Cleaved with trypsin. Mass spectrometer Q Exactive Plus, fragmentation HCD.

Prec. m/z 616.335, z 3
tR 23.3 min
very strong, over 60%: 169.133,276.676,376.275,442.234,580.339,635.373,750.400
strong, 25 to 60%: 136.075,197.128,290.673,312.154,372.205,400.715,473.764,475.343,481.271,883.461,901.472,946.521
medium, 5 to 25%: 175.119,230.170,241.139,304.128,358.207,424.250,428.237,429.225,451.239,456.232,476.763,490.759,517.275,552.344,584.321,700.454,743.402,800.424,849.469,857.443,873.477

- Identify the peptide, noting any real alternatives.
  [TMT6plex]-GHGVYGTPVDC[Carbamidomethyl]VK[TMT6plex] (secure, 99%)

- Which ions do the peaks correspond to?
  Y immonium 136.075, int(PV-28) 169.133, int(PV) 197.128, cleaved tag 230.170, b3(2+) 241.139, b4(2+) 290.673, int(PVD) 312.154, b5(2+) 372.205, y1 376.275, b6(2+) 400.715, b2 424.250, b7-18(2+) 442.234, b7(2+) 451.239, y6(2+) 473.764, y2 475.343, b3 481.271, b8-18(2+) 490.759, a4 552.344, b4 580.339, y3 635.373, b5 743.402, y4 750.400, b6 800.424, y5 849.469, a7 873.477, b7-18 883.461, b7 901.472, y6 946.521

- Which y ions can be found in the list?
  y1, y2, y3, y4, y5 and y6.

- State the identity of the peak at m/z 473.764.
  m/z 473.764 = y6(2+); the last 6 residues (PVDCVK), charge 2+.

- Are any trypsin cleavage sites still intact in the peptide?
  Zero missed sites.